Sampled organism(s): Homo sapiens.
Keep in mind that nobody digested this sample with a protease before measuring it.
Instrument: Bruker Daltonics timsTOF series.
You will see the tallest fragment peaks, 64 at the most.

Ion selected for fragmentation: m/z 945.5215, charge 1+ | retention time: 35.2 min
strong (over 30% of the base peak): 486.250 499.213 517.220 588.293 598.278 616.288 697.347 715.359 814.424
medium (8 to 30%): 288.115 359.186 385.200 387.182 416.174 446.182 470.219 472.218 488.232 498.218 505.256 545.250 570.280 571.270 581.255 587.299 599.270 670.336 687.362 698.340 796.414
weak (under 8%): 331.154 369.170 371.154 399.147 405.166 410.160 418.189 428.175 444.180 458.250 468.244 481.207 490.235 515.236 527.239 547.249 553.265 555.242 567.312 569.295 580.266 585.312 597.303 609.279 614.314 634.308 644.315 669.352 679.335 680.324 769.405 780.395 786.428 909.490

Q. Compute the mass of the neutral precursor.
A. A neutral mass of 944.514 Da follows from (m/z − 1.00728) × 1.

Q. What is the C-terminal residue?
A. L/I (leucine or isoleucine).

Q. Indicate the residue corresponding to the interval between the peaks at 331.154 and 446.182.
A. They sit 115.028 apart, and that matches aspartate (D) (residue mass 115.027).

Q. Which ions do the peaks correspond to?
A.
- b3 +TQT, 331.154
- b4 +D, 446.182
- b5 +A, 517.220
- b6 +V, 616.288
- b7 +V, 715.359
- b8 +V, 814.424
- b4-H2O, 428.175
- b5-H2O, 499.213
- b6-H2O, 598.278
- b6-NH3, 599.270
- b7-H2O, 697.347
- b7-NH3, 698.340
- b8-H2O, 796.414
- a4, 418.189
- a6, 588.293
- a7, 687.362
- a8, 786.428
- int TDA, 288.115
- int DAVV, 385.200
- int TDAV, 387.182
- int QTDA, 416.174

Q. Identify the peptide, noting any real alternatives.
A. TQTDAVVVL
How sure: 99%

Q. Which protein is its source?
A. Zinc finger protein 710 (ZNF710, Q8N1W2), residues 9 to 17.

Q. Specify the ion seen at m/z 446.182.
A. The peak at m/z 446.182 is the ion b4, which here means the first 4 residues (TQTD), charge 1+.

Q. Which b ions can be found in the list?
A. b3, b4, b5, b6, b7 and b8.

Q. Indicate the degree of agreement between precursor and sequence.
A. We calculate m/z 945.5251, so the error is -3.8 ppm.